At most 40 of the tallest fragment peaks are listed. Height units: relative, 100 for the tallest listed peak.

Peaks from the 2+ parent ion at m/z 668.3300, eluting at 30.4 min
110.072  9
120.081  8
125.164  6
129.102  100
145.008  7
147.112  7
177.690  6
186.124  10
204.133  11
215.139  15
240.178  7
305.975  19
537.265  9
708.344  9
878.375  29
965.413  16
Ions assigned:
* 147.112 = y(1) +K
* 204.133 = y(2) +G
* 537.265 = y(5) +GFE
* 878.375 = y(8) +PDE
* 965.413 = y(9) +S
* 129.102 = y(1)-H2O
* 186.124 = y(2)-H2O
* 215.139 = a(2)
* 120.081 = imm. F
Sequence: ELKSPDEGFEGK [highly likely, 90%]
Modified residues: none; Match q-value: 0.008; Residues whose order the peaks leave open: E1-K3, P5-E7, G8-E10

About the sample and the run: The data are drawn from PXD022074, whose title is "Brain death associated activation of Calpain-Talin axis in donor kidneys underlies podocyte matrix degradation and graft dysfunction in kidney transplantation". The analysed material came from Homo sapiens. The sample: run type: fraction series; material: kidney cortex biopsy, pooled; fraction: gel slice 08. Protease used: trypsin. Which instrument? Q Exactive HF.